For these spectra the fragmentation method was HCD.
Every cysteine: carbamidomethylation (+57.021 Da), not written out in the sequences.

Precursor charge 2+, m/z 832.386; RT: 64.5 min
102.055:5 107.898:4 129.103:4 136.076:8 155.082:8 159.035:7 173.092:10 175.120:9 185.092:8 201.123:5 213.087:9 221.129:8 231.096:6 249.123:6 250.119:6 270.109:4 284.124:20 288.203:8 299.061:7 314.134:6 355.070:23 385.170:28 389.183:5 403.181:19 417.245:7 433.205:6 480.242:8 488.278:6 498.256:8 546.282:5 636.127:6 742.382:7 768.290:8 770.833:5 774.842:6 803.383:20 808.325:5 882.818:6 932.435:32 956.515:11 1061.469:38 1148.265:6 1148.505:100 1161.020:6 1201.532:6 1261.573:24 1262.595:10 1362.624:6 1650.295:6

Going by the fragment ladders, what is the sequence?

A precursor at m/z 832.386 with charge 2+ means a neutral mass of 1662.757 Da.

Stepping through the y ions from the C-terminus, beginning from water plus a proton (19.018):
y1 175.120: +156.102 = R
y2 288.203: +113.083 = L/I
y3 417.245: +129.042 = E
y4 546.282: +129.037 = E
y6 803.383: +257.101 = a gap consistent with A + W, or C(+57.02) + P, or E + Q
y7 932.435: +129.052 = E
y8 1061.469: +129.034 = E
y9 1148.505: +87.036 = S
y10 1261.573: +113.068 = L/I
y11 1362.624: +101.051 = T
Delta mass, final y ion to intact peptide (MH+): 301.14 = an unresolved gap

Start at 1.007 (a proton) and follow the b series from the N-terminus:
b2 173.092: +172.085 = a gap consistent with A + T
b4 403.181: +230.089 = a gap consistent with E + T, or M + V

b 173.092 plus y 1362.624 differs from the neutral mass plus two protons by 129.06 = E

What the steps support is [gap 172.085]ETLSEE[gap 257.101]EELR; they leave the rest open. Mass does not tell L from I, so L stands for either.

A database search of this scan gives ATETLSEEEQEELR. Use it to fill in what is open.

AT accounts for the 172.085 gap (calc. 172.085).
EQ accounts for the 257.101 gap (calc. 257.101).
The peptide's calculated mass is 1662.758 Da.

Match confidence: 99%
Peak labels: y9 = 1148.505, y8 = 1061.469, y7 = 932.435, b4-18 = 385.170, y10 = 1261.573, b3-18 = 284.124, y6 = 803.383, b4 = 403.181, b2 = 173.092, int TE-18 = 213.087, y1 = 175.120, b5-18 = 498.256, b2-18 = 155.082, y2 = 288.203, y3 = 417.245, y11 = 1362.624, int TE = 231.096, y4 = 546.282, int LS = 201.123, immonium E = 102.055